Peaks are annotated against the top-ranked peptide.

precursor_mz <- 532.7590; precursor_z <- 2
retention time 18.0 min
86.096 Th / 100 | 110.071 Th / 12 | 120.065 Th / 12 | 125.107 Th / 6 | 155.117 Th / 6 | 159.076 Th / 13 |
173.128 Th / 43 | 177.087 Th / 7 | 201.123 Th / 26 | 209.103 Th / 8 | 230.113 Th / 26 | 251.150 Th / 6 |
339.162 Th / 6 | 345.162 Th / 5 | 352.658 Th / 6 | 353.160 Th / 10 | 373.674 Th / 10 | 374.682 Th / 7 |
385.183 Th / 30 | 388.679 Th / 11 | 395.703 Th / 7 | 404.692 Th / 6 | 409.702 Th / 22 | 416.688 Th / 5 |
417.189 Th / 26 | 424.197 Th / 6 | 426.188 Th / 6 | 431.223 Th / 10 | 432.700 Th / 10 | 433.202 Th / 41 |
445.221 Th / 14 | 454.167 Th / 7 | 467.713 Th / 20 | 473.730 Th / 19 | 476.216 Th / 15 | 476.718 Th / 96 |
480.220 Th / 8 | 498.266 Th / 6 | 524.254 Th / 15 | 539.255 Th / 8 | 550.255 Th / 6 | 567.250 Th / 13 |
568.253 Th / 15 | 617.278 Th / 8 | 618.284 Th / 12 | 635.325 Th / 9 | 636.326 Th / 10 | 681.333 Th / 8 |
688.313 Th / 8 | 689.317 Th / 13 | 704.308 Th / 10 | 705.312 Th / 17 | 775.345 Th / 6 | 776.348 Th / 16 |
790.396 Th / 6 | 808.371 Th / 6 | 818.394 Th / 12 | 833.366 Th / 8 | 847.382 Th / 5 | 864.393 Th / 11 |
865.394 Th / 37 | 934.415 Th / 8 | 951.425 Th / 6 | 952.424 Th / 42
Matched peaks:
  86.096 imm. L/I
  110.071 imm. H
  120.065 y1
  159.076 y2-18
  173.128 a2
  177.087 y2
  201.123 b2
  230.113 y3-18
  385.183 y4
  432.700 y9^2+
  476.216 y10^2+
  498.266 y5
  539.255 a6
  567.250 b6
  635.325 y6
  864.393 y9
  951.425 y10
Interpretation: LSGGDHIHAGT (prob. 0.99)
Formula: C44H69N15O16 | Theoretical neutral mass: 1063.5047 Da | Precursor error: -1.1 ppm | Matched intensity: 35% | Backbone bonds with an ion: 7 of 10 | Precursor neutral mass: 1063.503 Da | Order not fixed by the main ion series: G3-D5, H8-A9

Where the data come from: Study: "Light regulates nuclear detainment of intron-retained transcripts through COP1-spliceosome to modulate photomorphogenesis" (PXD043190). The sample was taken from Arabidopsis thaliana. Recorded for this sample: genotype: DCS2 overexpression (YFP tag); treatment: immunoprecipitation bait DCS2 (YFP tag). Proteins were subjected to digestion with trypsin. MS/MS on Orbitrap Fusion, fragmentation by HCD.